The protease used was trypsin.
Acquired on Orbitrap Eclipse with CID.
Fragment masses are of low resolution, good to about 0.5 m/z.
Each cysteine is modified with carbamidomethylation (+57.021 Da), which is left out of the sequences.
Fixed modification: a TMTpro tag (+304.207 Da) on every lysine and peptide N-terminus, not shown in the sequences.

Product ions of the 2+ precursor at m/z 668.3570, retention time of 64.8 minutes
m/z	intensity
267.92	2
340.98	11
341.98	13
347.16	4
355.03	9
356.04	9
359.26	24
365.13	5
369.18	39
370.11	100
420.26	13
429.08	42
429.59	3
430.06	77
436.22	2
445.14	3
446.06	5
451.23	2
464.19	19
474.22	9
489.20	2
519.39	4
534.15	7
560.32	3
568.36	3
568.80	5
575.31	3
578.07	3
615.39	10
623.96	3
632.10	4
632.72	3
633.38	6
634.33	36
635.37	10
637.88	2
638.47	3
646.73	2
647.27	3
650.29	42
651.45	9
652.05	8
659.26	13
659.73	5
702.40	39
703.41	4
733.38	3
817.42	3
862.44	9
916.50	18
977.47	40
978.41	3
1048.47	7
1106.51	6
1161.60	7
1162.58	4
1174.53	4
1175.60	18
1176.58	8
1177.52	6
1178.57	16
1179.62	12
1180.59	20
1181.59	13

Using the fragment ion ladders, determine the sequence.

Precursor neutral mass is 1334.699 Da (m/z 668.3570, charge state 2+).

For the y series, read from the C-terminus and start from water plus a proton (19.018):
y? 359.26: +340.24 = an unread stretch
y? 474.22: +114.96 = D
y? 702.40: +228.18 = a gap, perhaps D + L/I, or E + V, or M + P, or N + N
y? 817.42: +115.02 = D
y? 916.50: +99.08 = V
From: last y ion; to: whole peptide (MH+); difference: 419.21 = D with the terminal +304.21

The b-ion series, read from the N-terminus, with a start of 1.007 (one proton):
b1 420.26: +419.25 = D with the terminal +304.21
b2 519.39: +99.13 = V
b3 634.33: +114.94 = D
b4 733.38: +99.05 = V
b5 862.44: +129.06 = E
b6 977.47: +115.03 = D
b7 1048.47: +71.00 = A
b8 1161.60: +113.13 = L/I
Remainder from the last b ion to MH+ minus water: 156.10 = R

For the matched peptide, DVDVEDALR, the calculated mass is 1334.700 Da. Telling L from I takes more than these masses.

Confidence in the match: 0.99
Annotated peaks:
359.26  y3
420.26  b1
474.22  y4
519.39  b2
634.33  b3
635.37  b3 13C
659.26  p-H2O++
702.40  y6
703.41  y6 13C
733.38  b4
817.42  y7
862.44  b5
916.50  y8
977.47  b6
978.41  b6 13C
1048.47  b7
1161.60  b8
1162.58  b8 13C